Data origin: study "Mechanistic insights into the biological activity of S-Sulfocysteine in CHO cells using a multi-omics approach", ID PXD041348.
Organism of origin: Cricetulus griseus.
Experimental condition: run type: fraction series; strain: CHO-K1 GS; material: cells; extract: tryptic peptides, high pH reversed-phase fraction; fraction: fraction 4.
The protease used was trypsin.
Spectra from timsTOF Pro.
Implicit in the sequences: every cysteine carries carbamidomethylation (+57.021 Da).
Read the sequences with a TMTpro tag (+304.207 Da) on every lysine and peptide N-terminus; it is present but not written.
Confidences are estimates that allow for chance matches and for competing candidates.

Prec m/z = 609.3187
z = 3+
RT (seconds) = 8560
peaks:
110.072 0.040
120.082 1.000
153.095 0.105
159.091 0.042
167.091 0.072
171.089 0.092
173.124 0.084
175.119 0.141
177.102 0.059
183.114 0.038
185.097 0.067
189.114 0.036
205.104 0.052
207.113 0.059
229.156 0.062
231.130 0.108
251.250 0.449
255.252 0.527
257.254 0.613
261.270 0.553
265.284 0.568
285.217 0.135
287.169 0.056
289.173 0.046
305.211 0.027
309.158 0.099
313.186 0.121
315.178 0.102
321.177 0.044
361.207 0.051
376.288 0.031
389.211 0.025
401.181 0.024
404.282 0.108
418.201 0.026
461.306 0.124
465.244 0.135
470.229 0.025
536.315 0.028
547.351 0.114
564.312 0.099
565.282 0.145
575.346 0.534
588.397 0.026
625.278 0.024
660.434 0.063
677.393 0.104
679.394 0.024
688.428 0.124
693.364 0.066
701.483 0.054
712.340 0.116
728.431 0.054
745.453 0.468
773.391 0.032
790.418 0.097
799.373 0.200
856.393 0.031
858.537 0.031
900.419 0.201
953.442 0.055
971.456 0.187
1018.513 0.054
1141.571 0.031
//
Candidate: CVLMPMPSLGFNR
Conf.: 99%
Other candidates: none close
Modified residues: only the fixed ones; Monoisotopic mass: 1824.9373 Da; Share of listed intensity explained: 20%; Cleavages seen: 7 of 12; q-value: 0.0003; Source protein: Protein YIPF (Yipf4, A0A8C2QI82); Residues: 96-108; Protein's organism: Cricetulus griseus; Precursor neutral mass: 1824.934 Da; Stretches of unproven order: P5-M6, S8-N12
Identified fragments: 120.082 is immonium F, 175.119 is y(1), 465.244 is b(1), 677.393 is b(3), 564.312 is b(2), 790.418 is y(7), 693.364 is y(6), 1018.513 is y(9), 773.391 is y(7)-NH3, 536.315 is a(2), 305.211 is cleaved tag